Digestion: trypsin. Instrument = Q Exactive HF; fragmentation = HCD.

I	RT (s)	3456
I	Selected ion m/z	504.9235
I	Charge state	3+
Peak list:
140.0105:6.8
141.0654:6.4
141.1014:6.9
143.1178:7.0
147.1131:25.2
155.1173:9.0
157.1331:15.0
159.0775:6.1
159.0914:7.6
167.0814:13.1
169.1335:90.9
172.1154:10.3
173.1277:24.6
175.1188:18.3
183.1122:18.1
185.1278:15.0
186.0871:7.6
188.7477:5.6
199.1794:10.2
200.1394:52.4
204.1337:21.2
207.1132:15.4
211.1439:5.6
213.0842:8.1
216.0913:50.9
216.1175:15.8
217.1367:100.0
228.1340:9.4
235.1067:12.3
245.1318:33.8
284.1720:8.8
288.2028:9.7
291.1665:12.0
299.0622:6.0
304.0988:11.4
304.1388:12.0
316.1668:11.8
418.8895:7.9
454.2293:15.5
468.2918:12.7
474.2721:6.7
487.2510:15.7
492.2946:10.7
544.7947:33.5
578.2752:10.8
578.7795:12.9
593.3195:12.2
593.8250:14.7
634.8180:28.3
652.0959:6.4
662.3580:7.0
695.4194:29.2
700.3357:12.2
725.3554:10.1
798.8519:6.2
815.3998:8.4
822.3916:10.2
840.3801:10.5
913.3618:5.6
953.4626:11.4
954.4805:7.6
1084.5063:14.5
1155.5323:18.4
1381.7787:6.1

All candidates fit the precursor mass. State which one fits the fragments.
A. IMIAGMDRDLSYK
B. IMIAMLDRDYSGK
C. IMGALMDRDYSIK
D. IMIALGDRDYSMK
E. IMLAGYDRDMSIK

B - IMIAMLDRDYSGK. Matched b and y fragment ions: 7 for A, 13 for B, 4 for C, 7 for D and 7 for E.

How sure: 0.99
Peak identities: 147.1131 -> y1 +K | 204.1337 -> y2 +G | 291.1665 -> y3 +S | 454.2293 -> y4 +Y | 725.3554 -> y6 +RD | 840.3801 -> y7 +D | 953.4626 -> y8 +L | 1084.5063 -> y9 +M | 1155.5323 -> y10 +A | 578.2752 -> y10^2 | 634.8180 -> y11^2 +I | 700.3357 -> y12^2 +M | 245.1318 -> b2 +IM | 217.1367 -> a2 | 316.1668 -> int(MIA) | 578.7795 -> y10^2 isotope